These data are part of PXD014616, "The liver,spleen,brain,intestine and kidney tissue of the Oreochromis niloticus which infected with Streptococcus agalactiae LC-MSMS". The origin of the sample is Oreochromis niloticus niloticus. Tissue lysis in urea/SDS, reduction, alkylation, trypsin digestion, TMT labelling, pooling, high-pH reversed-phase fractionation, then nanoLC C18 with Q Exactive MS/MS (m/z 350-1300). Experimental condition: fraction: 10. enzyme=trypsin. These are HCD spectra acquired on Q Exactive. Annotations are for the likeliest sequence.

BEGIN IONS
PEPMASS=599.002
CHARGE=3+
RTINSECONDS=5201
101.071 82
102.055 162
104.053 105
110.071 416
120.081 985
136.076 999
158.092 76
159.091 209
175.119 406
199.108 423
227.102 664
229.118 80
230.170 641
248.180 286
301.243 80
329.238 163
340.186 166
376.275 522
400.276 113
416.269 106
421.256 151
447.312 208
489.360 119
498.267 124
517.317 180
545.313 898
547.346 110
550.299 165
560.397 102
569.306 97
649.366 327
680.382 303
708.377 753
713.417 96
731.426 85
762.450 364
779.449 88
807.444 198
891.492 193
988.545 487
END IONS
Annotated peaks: 175.119 y1 +R; 421.256 y3 +FV; 550.299 y4 +E; 649.366 y5 +V; 762.450 y6 +I; 891.492 y7 +E; 988.545 y8 +P; 329.238 b1 +(tmt)-V; 416.269 b2 +S; 545.313 b3 +E; 708.377 b4 +Y; 807.444 b5 +V; 158.092 y1-NH3; 301.243 a1; 517.317 a3; 680.382 a4; 779.449 a5; 199.108 internal-PE-CO; 227.102 internal-PE; 229.118 internal-VE; 340.186 internal-PEI; 102.055 immonium E; 120.081 immonium F; 136.076 immonium Y; 230.170 cleaved tag
Best candidate: (tmt)-VSEYVPEIVEFVR
Probability: 99%
Mods: a TMT 6/10/11-plex tag on the N-terminus
Molecular formula: C81[13C]4H132N17[15N]O24
Share of listed intensity explained: 77%
Backbone bonds with an ion: 11 of 12
Protein's organism: Oreochromis niloticus
Precursor neutral mass: 1793.984 Da
Order taken from the database: F11-V12